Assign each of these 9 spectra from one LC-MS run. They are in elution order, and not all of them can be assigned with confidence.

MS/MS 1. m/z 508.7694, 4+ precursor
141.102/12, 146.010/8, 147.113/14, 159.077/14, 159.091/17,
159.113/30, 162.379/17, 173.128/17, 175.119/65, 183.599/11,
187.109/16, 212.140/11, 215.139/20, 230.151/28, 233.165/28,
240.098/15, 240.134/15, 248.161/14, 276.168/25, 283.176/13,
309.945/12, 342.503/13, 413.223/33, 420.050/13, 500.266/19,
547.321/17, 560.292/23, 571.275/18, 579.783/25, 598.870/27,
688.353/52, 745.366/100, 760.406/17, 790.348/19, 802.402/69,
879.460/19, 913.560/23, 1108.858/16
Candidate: ASVTKWSINNKNQFHTR with an M+1 precursor (near certain, 99%)
Calculated mass: 2030.0446 Da; Intensity explained: 49%; Bonds covered: 9 of 16; Neutral mass: 2031.048 Da (M+1 peak)
Fragment matches:
- y1, 175.119
- y2, 276.168
- y3, 413.223
- y4, 560.292
- y5, 688.353
- y6, 802.402
- y9^2+, 579.783
- b2, 159.077
- b7, 760.406
- y9-NH3^2+, 571.275
- b3-H2O, 240.134
- a3, 230.151
- internal SV-CO, 159.113
- internal SV, 187.109
- imm. W, 159.091

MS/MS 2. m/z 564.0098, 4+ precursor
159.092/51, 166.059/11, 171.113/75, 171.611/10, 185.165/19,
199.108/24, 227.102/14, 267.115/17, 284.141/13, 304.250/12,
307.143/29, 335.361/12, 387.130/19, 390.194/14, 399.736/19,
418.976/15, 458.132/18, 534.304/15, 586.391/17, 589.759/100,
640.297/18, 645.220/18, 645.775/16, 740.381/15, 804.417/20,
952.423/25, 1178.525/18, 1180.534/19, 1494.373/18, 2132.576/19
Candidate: MGNKATWSPTPEC(cam)EEVKC(cam)K with an M+1 precursor (very likely, 90%)
Calculated mass: 2251.0072 Da; Intensity explained: 40%; Bonds covered: 5 of 18; From protein: Complement factor H (LOC106595673, A0ABM3CBC1); Neutral mass: 2252.010 Da (M+1 peak)
Fragment matches:
- y2, 307.143
- y4, 534.304
- y7, 952.423
- y9, 1178.525
- y9^2+, 589.759
- y10^2+, 640.297
- internal PEC(cam)EE, 645.220
- imm. W, 159.092

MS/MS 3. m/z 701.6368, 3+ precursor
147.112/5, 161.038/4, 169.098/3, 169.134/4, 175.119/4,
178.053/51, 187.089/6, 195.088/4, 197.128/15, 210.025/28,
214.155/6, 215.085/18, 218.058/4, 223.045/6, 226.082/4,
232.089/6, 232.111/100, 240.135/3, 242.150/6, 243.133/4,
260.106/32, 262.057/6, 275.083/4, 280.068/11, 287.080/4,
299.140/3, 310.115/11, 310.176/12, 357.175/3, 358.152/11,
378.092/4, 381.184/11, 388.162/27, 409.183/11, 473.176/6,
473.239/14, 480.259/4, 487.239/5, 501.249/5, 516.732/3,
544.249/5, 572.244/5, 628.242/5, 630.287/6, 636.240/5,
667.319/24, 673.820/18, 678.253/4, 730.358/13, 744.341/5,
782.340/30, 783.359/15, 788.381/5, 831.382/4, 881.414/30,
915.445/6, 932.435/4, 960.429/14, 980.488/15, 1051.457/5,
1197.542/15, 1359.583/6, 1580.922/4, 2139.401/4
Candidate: C(cam)VQLENC(cam)GC(cam)VVDGHYYK with an M+2 precursor (near certain, 99%)
Calculated mass: 2099.8863 Da; Intensity explained: 54%; Bonds covered: 13 of 16; Neutral mass: 2101.889 Da (M+2 peak)
Fragment matches:
- y1, 147.112
- y2, 310.176
- y3, 473.239
- y5, 667.319
- y6, 782.340
- y7, 881.414
- y8, 980.488
- y10, 1197.542
- b2, 260.106
- b3, 388.162
- b4, 501.249
- b5, 630.287
- b6, 744.341
- a2, 232.111
- internal GH, 195.088
- internal QL-CO, 214.155
- internal C(cam)G, 218.058
- internal QL, 242.150
- internal LE, 243.133
- internal DGH, 310.115
- internal LEN, 357.175
- internal GHY, 358.152
- internal C(cam)GC(cam), 378.092
- internal VDGH, 409.183
- internal DGHY, 473.176

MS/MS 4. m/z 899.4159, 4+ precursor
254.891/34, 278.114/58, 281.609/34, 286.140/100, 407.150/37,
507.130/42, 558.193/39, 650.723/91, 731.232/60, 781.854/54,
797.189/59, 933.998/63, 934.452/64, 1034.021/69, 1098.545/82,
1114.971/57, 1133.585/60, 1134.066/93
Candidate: GYGEVLTTC(cam)C(cam)GEAEAQ(deam)TC(cam)FDTKKATFQHAIAK with an M+1 precursor (long shot, 20%) / GYGEVLTTC(cam)C(cam)GEAEAQTC(cam)FDTKKATFQ(deam)HAIAK with an M+1 precursor (long shot, 15%) / something else (likely, 65%)
Neutral mass: 3593.634 Da (M+1 peak)
Fragment matches for the first candidate:
- y16^2+, 933.998
- y18^2+, 1034.021
- y19^2+, 1098.545
- y20^2+, 1134.066
- b3, 278.114
- b4, 407.150
- internal GEV, 286.140

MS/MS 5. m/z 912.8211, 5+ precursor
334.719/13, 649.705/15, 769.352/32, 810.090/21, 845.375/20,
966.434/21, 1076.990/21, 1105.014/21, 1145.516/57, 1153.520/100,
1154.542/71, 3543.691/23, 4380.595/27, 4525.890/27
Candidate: ALLEN(deam)LSAQMDQGMKEGTYATPGGYELYC(cam)NHHDNIVAQYR with an M+1 precursor (long shot, 30%) / ALLENLSAQMDQGMKEGTYATPGGYELYC(cam)NHHDNIVAQYR with an M+2 precursor (long shot, 10%) / ALLENLSAQ(deam)MDQGMKEGTYATPGGYELYC(cam)NHHDNIVAQYR with an M+1 precursor (long shot, 10%) / ALLENLSAQMDQ(deam)GMKEGTYATPGGYELYC(cam)NHHDNIVAQYR with an M+1 precursor (long shot, 10%) / something else (toss-up, 40%)
Neutral mass: 4559.069 Da (M+1 peak)
Fragment matches for the first candidate:
- y13^2+, 845.375
- y15^2+, 966.434
- y18^2+, 1105.014
- y19^2+, 1153.520
- y19^3+, 769.352
- b20^2+, 1076.990

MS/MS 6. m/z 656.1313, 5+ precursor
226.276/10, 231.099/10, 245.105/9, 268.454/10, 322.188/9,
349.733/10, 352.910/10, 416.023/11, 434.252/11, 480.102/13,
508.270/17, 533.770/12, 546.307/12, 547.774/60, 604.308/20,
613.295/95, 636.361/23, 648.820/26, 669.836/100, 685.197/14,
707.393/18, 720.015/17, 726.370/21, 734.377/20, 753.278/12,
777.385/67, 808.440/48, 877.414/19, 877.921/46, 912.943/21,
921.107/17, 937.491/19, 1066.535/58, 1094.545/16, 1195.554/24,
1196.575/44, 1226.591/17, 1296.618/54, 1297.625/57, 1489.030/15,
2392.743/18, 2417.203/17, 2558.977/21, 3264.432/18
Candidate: VSKHPDESTLMLIAAESGLTEEETAKWFR with an M+1 precursor (near certain, 99%)
Calculated mass: 3274.6180 Da; Intensity explained: 71%; Bonds covered: 15 of 28; Neutral mass: 3275.620 Da (M+1 peak)
Fragment matches:
- y2, 322.188
- y3, 508.270
- y4, 636.361
- y5, 707.393
- y6, 808.440
- y7, 937.491
- y8, 1066.535
- y8^2+, 533.770
- y9, 1195.554
- y10, 1296.618
- y10^2+, 648.820
- y13^2+, 777.385
- y15^2+, 877.414
- y16^2+, 912.943
- b10, 1094.545
- b10^2+, 547.774
- b11^2+, 613.295
- b12^2+, 669.836
- b13^2+, 726.370
- y23-H2O^2+, 1297.625
- b4-H2O, 434.252
- internal TE, 231.099
- y15^2+ isotope, 877.921

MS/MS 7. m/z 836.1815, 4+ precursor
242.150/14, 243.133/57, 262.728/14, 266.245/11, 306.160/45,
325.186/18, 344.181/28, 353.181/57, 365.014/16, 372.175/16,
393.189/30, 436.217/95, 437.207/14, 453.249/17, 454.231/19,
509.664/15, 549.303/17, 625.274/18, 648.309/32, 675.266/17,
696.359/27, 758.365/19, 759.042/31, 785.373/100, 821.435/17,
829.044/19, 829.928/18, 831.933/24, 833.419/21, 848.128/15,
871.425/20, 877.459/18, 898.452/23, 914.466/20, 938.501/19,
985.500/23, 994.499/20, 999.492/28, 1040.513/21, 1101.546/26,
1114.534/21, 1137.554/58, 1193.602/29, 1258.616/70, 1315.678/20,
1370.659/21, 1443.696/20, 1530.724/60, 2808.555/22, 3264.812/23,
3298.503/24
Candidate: QLQTLEIELASQQSLKSSLEDTLHNVEMR with an M+1 precursor (likely, 80%) / QLQTLEIELASQQ(deam)SLKSSLEDTLHNVEMR (long shot, 10%)
From protein: Keratin, type I cytoskeletal 18 (LOC106583606, A0A1S3P782); Neutral mass: 3340.697 Da (M+1 peak)
Fragment matches for the first candidate:
- y2, 306.160
- y5, 648.309
- y6, 785.373
- y6^2+, 393.189
- y7, 898.452
- y8, 999.492
- y9, 1114.534
- y9^3+, 372.175
- y12, 1443.696
- y13, 1530.724
- y14^2+, 829.928
- y19^2+, 1101.546
- y20^3+, 758.365
- y21^2+, 1193.602
- b2, 242.150
- y15-H2O^2+, 877.459
- y17-NH3^2+, 985.500
- y24-NH3^2+, 1370.659
- b3-NH3, 353.181
- b4-H2O, 453.249
- b4-NH3, 454.231
- b6-NH3, 696.359
- b8-NH3, 938.501
- internal LE, 243.133
- internal TLE, 344.181

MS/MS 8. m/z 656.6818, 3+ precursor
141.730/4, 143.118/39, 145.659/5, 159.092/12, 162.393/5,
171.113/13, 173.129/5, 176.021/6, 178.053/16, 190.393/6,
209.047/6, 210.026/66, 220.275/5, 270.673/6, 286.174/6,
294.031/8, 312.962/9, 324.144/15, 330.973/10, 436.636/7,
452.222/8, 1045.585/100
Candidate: GLEWLWHPQVVGLYNR with an M+1 precursor (toss-up, 50%) / something else (toss-up, 50%)
Neutral mass: 1967.024 Da (M+1 peak)
Fragment matches:
- y3, 452.222
- y9, 1045.585
- b2, 171.113
- a2, 143.118
- internal WH, 324.144
- imm. W, 159.092

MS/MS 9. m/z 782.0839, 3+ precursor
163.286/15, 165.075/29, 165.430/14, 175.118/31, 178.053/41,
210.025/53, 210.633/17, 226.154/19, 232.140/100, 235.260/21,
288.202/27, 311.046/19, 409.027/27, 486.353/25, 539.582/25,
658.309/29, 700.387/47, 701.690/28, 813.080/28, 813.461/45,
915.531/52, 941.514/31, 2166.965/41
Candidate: ARVEMLIQSGVDEGATLLLDGR with an M+1 precursor (very likely, 90%)
Calculated mass: 2342.2264 Da; Intensity explained: 40%; Bonds covered: 6 of 21; Neutral mass: 2343.230 Da (M+1 peak)
Fragment matches:
- y1, 175.118
- y2, 232.140
- y9, 915.531
- b6, 700.387
- b7, 813.461
- b8, 941.514

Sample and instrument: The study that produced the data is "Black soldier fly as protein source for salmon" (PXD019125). The material is from Salmo salar. The study tested how diets with graded levels of black soldier fly larvae meal or paste, replacing part of the protein of a fishmeal and plant protein control diet, affect gut health, immune response and the skin mucus proteome of pre-smolt Atlantic salmon. Seven diets (two controls, three larvae meal levels, two larvae paste levels) were fed to triplicate tanks for seven weeks, and skin mucus from three fish per diet was analysed by label-free proteomics. Conditions of this sample: material: skin mucus; time: 7 weeks of feeding. The enzyme used for digestion was trypsin. Acquisition: HCD on Q Exactive.